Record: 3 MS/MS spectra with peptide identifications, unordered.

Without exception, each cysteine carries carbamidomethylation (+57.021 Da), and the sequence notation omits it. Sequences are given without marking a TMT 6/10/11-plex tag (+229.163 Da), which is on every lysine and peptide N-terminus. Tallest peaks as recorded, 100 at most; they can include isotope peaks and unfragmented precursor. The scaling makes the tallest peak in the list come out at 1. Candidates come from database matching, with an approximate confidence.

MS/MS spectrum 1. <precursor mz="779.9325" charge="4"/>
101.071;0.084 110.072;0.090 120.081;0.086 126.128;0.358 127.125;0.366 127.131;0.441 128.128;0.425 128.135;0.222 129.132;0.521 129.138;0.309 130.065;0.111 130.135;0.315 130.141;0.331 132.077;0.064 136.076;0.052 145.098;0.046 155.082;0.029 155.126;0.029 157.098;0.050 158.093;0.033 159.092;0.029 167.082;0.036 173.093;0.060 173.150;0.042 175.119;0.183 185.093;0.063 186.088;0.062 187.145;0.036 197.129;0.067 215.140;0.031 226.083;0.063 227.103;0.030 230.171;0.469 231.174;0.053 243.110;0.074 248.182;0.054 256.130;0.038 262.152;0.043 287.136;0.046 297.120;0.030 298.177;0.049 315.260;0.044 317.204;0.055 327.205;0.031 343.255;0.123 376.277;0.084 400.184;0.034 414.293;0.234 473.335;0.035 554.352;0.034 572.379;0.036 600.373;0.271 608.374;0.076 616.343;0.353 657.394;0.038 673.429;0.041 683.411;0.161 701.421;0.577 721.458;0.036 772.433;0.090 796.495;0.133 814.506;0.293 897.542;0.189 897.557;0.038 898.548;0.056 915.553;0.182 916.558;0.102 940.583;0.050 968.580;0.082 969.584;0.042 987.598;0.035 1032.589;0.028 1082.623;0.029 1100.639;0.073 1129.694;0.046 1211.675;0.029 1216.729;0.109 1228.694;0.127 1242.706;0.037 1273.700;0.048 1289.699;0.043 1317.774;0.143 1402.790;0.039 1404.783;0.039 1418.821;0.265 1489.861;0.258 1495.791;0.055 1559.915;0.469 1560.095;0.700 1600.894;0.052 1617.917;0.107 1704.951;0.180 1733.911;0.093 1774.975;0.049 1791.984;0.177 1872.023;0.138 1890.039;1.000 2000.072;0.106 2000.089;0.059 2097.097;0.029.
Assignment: LAWTLTANQPSSQATTSKGVPSAVSR [confident]
Assignments:
701.42  b4+
129.13  reporter ion
230.17  cleaved tag
127.13  reporter ion
128.13  reporter ion
127.13  reporter ion
126.13  reporter ion
616.34  y6+
130.14  reporter ion
130.14  reporter ion
129.14  reporter ion
814.51  b5+
600.37  b3+
1418.82  y12+
1489.86  y13+
414.29  b2+
128.14  reporter ion
897.54  b6-H2O+
175.12  y1+
915.55  b6+
1704.95  y15+
1791.98  y16+
683.41  b4-H2O+
1317.77  y11+
1872.02  y17-NH3+
796.50  b5-H2O+
1228.69  b9+
343.26  b1+
1216.73  y10+
1617.92  y14+
2000.07  y18-NH3+
916.56  b6+ isotope
772.43  y8+
101.07  immonium Q
968.58  b7-H2O+
243.11  internal NQ
1100.64  b8+
197.13  internal VP
185.09  internal PS
186.09  internal AN
173.09  internal TA
898.55  b6-H2O+ isotope
231.17  cleaved tag isotope
1600.89  y14-NH3+
157.10  internal GV
145.10  internal TA-CO
287.14  internal TAN
1129.69  y9+
315.26  a1+
262.15  y2+
969.58  b7-H2O+ isotope
673.43  a4+
256.13  internal PSA
167.08  internal PS-H2O
572.38  a3+
187.15  internal TL-CO
400.18  internal QPSS
158.09  y1-NH3+
215.14  internal TL
1211.68  b9-NH3+
159.09  immonium W
1082.62  b8-H2O+
155.08  internal TA-H2O

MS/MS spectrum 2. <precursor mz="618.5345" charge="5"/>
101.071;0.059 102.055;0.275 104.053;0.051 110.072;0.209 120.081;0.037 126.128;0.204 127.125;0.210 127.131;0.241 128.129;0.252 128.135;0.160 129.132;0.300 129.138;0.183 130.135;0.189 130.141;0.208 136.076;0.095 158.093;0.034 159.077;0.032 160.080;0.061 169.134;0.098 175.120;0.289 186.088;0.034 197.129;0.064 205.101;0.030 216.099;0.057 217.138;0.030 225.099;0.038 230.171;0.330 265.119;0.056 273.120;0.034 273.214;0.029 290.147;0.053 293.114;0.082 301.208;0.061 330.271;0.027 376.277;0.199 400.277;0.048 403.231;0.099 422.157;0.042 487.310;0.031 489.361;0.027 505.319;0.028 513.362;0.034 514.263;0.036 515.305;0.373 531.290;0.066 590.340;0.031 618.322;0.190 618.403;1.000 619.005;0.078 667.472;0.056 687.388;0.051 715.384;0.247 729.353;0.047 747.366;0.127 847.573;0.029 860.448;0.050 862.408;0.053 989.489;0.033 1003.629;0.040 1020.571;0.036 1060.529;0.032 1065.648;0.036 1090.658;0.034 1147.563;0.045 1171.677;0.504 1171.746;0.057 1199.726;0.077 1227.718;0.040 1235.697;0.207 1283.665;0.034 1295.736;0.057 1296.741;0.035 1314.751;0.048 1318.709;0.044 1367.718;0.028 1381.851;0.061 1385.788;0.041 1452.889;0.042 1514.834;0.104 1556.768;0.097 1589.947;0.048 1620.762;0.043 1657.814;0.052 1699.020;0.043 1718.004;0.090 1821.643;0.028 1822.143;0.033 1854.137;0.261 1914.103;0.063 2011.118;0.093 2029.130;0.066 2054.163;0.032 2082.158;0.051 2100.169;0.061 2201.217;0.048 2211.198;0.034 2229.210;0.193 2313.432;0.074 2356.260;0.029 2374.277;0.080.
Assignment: AVDAEPVLKAHQSHSAEIESQIDR [confident]
Assignments:
515.31  b3+
230.17  cleaved tag
129.13  reporter ion
175.12  y1+
102.06  immonium E
128.13  reporter ion
715.38  b5+
127.13  reporter ion
127.13  reporter ion
110.07  immonium H
130.14  reporter ion
126.13  reporter ion
2229.21  b17+
130.14  reporter ion
129.14  reporter ion
128.14  reporter ion
747.37  y6+
403.23  y3+
2011.12  b15-H2O+
1718.00  b12+
2374.28  y19+
2029.13  b15+
531.29  y4+
1381.85  b9+
301.21  b1+
2100.17  b16+
101.07  immonium Q
667.47  internal PVLK
290.15  y2+
687.39  a5+
2082.16  b16-H2O+
860.45  y7+
1589.95  b11+
2201.22  a17+
400.28  b2+
729.35  y6-H2O+
1147.56  y10+
1452.89  b10+
514.26  y4-NH3+
2211.20  b17-H2O+
158.09  y1-NH3+
273.12  y2-NH3+
989.49  y8+
1060.53  y9+
487.31  a3+
2356.26  y19-H2O+
273.21  a1+

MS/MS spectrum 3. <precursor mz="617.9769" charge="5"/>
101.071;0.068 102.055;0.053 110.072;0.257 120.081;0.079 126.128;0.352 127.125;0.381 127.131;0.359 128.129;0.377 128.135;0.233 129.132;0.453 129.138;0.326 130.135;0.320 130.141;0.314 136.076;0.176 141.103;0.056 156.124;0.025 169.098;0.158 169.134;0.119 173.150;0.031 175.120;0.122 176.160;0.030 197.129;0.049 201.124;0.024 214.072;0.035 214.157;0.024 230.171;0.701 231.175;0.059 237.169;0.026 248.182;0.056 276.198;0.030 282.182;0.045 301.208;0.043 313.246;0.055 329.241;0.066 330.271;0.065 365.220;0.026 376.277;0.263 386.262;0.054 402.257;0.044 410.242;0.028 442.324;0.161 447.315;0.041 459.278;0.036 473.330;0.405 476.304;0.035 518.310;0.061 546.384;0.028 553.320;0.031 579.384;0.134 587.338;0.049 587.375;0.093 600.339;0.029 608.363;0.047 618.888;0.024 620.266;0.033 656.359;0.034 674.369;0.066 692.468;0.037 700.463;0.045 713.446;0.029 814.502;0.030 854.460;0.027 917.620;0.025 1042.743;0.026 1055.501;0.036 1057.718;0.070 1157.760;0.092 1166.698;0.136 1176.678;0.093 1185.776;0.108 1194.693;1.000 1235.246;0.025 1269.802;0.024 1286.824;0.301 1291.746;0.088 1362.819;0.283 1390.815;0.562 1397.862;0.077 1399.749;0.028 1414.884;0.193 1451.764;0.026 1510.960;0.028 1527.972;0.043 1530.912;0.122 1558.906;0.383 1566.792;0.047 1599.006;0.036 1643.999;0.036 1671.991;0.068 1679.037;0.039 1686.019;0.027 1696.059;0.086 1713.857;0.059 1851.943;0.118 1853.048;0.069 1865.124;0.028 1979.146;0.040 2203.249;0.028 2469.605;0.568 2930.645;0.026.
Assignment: ATGQSYKPVPAIQTQKLNPK [confident]
Assignments:
1194.69  b7+
230.17  cleaved tag
1390.82  b9+
129.13  reporter ion
473.33  y2+
1558.91  b11+
127.13  reporter ion
128.13  reporter ion
127.13  reporter ion
126.13  reporter ion
129.14  reporter ion
130.14  reporter ion
130.14  reporter ion
1286.82  y7+
1362.82  a9+
376.28  y1+
128.14  reporter ion
1414.88  y8+
136.08  immonium Y
169.10  internal PA
1166.70  a7+
1530.91  a11+
169.13  internal PV-CO
1185.78  y6+
587.38  y3+
1176.68  b7-H2O+
1291.75  b8+
1696.06  y11+
1397.86  y8-NH3+
1057.72  y5+
101.07  immonium Q
1671.99  b12+
674.37  b5+
231.18  cleaved tag isotope
141.10  internal PA-CO
197.13  internal PV
587.34  b4+
608.36  internal SYK
282.18  internal PAI
700.46  y4+
402.26  b2+
1527.97  y9+
301.21  b1+
1679.04  y11-NH3+
459.28  b3+
1644.00  a12+
1599.01  y10+
656.36  b5-H2O+
410.24  internal PAIQ
237.17  y2++
365.22  internal PVPA
1269.80  y7-NH3+

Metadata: Derived from Homo sapiens. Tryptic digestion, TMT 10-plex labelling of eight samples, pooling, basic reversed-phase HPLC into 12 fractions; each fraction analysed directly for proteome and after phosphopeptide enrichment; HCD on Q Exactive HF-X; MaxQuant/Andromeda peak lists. Peptides were produced with trypsin as the protease. The measurements were made on Q Exactive HF-X. Processing: isotope clusters collapsed and converted to charge 1; other peaks left as measured.